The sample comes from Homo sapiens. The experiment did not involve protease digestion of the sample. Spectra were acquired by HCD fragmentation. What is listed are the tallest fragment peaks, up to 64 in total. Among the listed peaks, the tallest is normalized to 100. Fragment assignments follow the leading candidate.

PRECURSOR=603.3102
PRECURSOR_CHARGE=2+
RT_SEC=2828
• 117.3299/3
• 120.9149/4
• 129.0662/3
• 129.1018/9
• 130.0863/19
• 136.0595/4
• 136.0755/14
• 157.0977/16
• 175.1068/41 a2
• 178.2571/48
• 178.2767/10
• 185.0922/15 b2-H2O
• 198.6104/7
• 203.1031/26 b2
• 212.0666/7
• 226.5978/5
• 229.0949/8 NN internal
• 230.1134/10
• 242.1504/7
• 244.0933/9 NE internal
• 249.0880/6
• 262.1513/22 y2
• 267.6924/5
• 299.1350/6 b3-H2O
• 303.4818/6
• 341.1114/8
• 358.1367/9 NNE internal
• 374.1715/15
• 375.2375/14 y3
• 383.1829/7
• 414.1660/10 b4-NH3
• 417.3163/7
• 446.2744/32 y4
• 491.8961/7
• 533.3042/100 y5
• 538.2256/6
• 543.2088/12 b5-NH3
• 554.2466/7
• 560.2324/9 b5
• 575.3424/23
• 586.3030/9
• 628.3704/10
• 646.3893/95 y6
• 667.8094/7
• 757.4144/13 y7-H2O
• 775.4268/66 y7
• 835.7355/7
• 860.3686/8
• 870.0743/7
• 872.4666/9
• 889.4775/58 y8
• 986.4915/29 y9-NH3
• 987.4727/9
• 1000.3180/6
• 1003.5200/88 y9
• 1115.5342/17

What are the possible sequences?
1. TTNNELSAISR 0.99

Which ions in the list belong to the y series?
y2, y3, y4, y5, y6, y7, y8 and y9.